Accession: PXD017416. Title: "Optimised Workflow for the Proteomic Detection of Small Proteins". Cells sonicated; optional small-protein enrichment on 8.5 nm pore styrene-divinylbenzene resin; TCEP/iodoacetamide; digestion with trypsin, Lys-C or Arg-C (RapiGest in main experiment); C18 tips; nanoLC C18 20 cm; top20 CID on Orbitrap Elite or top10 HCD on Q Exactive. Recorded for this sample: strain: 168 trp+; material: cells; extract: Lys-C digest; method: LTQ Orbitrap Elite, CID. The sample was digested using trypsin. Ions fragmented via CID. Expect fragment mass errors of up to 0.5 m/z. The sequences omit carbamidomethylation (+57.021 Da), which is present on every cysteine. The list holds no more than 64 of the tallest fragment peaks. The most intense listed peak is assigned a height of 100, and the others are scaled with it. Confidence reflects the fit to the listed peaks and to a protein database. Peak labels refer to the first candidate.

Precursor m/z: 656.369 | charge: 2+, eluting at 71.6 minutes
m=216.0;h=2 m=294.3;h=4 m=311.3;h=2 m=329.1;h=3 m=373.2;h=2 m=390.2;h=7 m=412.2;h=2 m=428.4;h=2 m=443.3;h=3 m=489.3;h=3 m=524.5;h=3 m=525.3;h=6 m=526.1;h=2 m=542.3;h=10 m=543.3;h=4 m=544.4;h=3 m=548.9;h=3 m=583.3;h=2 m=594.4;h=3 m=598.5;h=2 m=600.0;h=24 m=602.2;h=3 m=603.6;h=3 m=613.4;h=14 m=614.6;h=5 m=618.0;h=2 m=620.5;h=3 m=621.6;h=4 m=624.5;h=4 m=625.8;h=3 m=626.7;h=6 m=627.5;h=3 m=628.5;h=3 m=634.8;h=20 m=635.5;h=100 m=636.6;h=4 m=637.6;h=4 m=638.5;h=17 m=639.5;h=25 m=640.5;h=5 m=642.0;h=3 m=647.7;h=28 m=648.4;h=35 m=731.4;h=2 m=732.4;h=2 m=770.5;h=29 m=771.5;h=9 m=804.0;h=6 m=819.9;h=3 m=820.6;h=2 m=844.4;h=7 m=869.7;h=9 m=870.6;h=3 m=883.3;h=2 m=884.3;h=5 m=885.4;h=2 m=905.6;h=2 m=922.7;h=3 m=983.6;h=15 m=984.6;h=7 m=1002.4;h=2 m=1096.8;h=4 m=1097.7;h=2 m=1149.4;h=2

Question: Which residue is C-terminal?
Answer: Lysine, symbol K.

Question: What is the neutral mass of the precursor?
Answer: With 1.00728 as the proton mass, (m/z − 1.00728) × 2 = 1310.723 Da.

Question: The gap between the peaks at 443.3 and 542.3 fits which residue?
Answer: A gap of 99.0 fits valine (V), residue mass 99.1.

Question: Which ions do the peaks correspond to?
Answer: 216.0 (b2); 311.3 (b3-H2O); 373.2 (y3-NH3); 390.2 (y3); 443.3 (b4); 489.3 (y4); 525.3 (b5-NH3); 542.3 (b5); 548.9 (y10 2+); 647.7 (precursor-H2O 2+); 770.5 (y7); 771.5 (y7 M+1); 869.7 (y8); 870.6 (y8 M+1); 905.6 (b9-NH3); 983.6 (y9); 984.6 (y9 M+1)

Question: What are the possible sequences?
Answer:
1) NTLNVLPAVNEK - almost certain, 99%

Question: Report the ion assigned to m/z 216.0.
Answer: The identity of the m/z 216.0 peak is b2: the first 2 residues (NT), charge 1+.

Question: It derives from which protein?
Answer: Adenine deaminase (adeC, P39761), residues 249 to 260.

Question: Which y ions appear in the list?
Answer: y3, y4, y7, y8, y9 and y10.

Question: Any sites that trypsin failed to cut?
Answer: It has none.